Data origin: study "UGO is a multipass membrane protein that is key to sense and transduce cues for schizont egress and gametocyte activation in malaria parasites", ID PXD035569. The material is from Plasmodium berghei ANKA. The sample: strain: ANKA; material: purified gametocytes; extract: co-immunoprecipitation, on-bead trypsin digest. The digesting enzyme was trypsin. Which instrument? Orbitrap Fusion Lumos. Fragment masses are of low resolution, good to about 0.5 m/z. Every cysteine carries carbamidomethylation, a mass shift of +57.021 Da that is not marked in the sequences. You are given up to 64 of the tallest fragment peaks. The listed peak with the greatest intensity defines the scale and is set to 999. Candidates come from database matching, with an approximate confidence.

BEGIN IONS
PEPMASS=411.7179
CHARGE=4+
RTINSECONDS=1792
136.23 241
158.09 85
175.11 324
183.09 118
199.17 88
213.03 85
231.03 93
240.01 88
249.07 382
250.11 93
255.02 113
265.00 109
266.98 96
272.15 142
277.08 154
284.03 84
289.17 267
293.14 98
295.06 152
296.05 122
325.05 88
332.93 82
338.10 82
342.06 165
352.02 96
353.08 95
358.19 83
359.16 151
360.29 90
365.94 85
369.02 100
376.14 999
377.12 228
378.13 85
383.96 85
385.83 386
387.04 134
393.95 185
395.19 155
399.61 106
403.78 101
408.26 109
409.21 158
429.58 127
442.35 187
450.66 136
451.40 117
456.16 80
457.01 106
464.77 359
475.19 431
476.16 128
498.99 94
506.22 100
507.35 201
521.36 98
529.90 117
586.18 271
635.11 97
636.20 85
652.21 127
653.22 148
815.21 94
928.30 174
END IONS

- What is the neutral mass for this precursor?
  1642.842 Da, obtained as 4 × (m/z − 1.00728).

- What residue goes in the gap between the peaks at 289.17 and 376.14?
  The spacing of 86.97 matches serine (S), whose residue mass is 87.03.

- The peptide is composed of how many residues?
  Residues: 13.

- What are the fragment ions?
  175.11: y1
249.07: a2
277.08: b2
289.17: y2
359.16: y3-NH3 or y6^2+
376.14: y3
377.12: y3 M+1
464.77: b7^2+
475.19: y4
476.16: y4 M+1
506.22: a4
521.36: b8^2+
928.30: b7

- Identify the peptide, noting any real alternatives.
  1. LYEKHEQIQVSNR (0.99)

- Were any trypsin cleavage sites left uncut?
  1, located after K4.

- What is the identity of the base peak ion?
  m/z 376.14 is identified as y3, representing the last 3 residues (SNR), charge 1+.

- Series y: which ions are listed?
  y1, y2, y3 and y4.

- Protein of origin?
  Merozoite surface protein 1 (PBANKA_0831000, A0A509ALB2), residues 1164 to 1176.